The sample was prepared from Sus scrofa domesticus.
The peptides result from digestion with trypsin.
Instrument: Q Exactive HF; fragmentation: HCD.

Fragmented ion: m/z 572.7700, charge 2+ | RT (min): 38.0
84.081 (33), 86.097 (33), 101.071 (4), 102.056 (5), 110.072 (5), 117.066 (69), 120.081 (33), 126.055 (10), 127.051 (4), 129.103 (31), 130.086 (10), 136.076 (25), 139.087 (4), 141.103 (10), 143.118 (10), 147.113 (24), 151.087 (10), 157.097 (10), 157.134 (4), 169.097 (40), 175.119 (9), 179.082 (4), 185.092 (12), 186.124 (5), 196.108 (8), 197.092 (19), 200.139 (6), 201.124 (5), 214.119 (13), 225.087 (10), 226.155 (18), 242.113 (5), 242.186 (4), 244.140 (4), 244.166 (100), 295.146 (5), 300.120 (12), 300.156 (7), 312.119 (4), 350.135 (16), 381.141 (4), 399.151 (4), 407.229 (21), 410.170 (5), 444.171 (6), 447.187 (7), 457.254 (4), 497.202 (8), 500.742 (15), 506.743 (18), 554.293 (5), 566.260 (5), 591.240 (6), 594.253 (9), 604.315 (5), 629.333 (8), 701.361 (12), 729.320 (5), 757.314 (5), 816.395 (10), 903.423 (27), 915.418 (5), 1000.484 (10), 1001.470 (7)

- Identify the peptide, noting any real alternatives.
  [Carbamidomethyl]-SPSDFFYPK
Reliability: 0.90
Lower-ranked matches: none

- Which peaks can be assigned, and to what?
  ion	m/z
y1	147.113
y2	244.166
y3	407.229
y4	554.293
y5	701.361
y6	816.395
y7	903.423
y8	1000.484
y8²⁺	500.742
b2	242.113
b4	444.171
b5	591.240
y1-H2O	129.103
y1-NH3	130.086
y2-H2O	226.155
a1	117.066
a2	214.119
int. PS-CO	157.097
int. PS	185.092
int. FF	295.146
int. PSD	300.120
int. SDF	350.135
int. DFF	410.170
int. PSDF	447.187
int. SDFF	497.202
int. PSDFF	594.253
int. PSDFFY	757.314
imm(K-NH3)	84.081
imm(F)	120.081
imm(Y)	136.076

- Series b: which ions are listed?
  b2, b4 and b5.

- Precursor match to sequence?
  Since the calculated m/z is 572.7691, the error works out to +1.5 ppm.

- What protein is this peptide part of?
  Actin binding LIM protein 1 (A0A8D1MYB8), residues 284 to 292; the same sequence is also encoded elsewhere (other genes: 14).